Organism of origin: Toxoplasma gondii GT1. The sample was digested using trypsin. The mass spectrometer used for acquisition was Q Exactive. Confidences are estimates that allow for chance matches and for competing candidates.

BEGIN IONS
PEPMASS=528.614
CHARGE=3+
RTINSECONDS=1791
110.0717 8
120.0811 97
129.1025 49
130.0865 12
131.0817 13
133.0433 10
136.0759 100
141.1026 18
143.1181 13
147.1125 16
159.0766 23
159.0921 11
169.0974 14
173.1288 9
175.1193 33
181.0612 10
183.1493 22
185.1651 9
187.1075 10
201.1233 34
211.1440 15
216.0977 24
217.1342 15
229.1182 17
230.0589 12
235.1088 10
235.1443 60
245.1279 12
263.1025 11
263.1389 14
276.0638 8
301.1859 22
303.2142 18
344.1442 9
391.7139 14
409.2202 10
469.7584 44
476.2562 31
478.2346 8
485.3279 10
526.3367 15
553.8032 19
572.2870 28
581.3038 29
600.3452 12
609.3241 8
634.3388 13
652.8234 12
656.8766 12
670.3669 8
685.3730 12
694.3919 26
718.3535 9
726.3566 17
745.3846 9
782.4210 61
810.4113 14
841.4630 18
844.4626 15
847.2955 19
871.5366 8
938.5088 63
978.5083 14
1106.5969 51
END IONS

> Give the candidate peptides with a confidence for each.
VYSQPAPFIYDRK
How sure: 0.99
Alternative assignments: nothing close

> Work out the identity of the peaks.
Imm-F (120.0811) | y1-H2O+ (129.1025) | y1-NH3+ (130.0865) | Imm-Y (136.0759) | internal PA-CO (141.1026) | y1+ (147.1125) | internal PA (169.0974) | internal SQ (216.0977) | a2+ (235.1443) | b2-H2O+ (245.1279) | b2+ (263.1389) | y2+ (303.2142) | y7++ (469.7584) | b4+ (478.2346) | y9++ (553.8032) | y4+ (581.3038) | y10-NH3++ (609.3241) | y5+ (694.3919) | y6+ (841.4630) | y7+ (938.5088) | y9+ (1106.5969)

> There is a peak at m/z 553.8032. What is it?
m/z 553.8032 is identified as y9++, representing the last 9 residues (PAPFIYDRK), charge 2+.

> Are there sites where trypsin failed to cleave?
The chain stayed uncut after R12, which makes 1.

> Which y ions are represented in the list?
y1, y2, y4, y5, y6, y7 and y9.